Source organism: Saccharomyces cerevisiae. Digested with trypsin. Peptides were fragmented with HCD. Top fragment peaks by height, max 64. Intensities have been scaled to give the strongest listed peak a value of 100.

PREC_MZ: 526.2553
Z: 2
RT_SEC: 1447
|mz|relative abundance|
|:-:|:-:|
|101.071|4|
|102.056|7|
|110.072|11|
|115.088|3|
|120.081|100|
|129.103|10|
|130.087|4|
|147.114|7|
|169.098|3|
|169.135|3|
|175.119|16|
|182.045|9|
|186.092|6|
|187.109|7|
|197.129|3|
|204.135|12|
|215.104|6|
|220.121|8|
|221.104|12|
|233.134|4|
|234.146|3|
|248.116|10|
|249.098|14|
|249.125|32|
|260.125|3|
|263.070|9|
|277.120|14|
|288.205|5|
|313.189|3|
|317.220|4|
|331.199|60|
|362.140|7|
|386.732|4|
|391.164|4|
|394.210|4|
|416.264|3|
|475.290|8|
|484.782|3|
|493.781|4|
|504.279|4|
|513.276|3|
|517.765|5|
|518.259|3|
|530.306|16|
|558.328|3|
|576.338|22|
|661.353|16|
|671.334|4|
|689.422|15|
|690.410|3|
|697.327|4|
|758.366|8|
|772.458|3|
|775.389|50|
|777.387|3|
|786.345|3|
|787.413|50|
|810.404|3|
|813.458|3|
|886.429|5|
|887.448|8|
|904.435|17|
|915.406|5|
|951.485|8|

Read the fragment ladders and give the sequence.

The neutral mass calculated from the precursor m/z 526.2553 and charge 2+ is 1050.496 Da.

For the y series, read from the C-terminus and start from water plus a proton (19.018):
y1 175.119: +156.101 = R
y2 288.205: +113.086 = L/I
y3 416.264: +128.059 = Q
y4 530.306: +114.042 = N
y5 661.353: +131.047 = M
y6 775.389: +114.036 = N
y7 904.435: +129.046 = E
Spacing between the final y ion and MH+: 147.07 = F

In the b series, reading runs from the N-terminus and begins at a proton (1.007):
b2 277.120: +276.113 = a gap consistent with E + F
b3 391.164: +114.044 = N

The matching peptide is FENMNQIR; 1050.492 Da is its calculated mass. Telling L from I takes more than these masses.

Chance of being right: 99%
Peak identities: 120.081 = imm(F); 775.389 = y6; 249.125 = a2; 904.435 = y7; 661.353 = y5; 175.119 = y1; 530.306 = y4; 277.120 = b2; 758.366 = y6-NH3; 102.056 = imm(E); 288.205 = y2; 886.429 = y7-H2O; 391.164 = b3; 101.071 = imm(Q); 416.264 = y3; 513.276 = y4-NH3
Further peaks fit a co-eluting peptide: VDM(+15.99)ITGTLGK, 2+, precursor 525.78. Ions: 147.114 = y1; 204.135 = y2; 215.104 = b2; 317.220 = y3; 362.140 = b3; 475.290 = y5; 576.338 = y6; 689.422 = y7; 951.485 = y9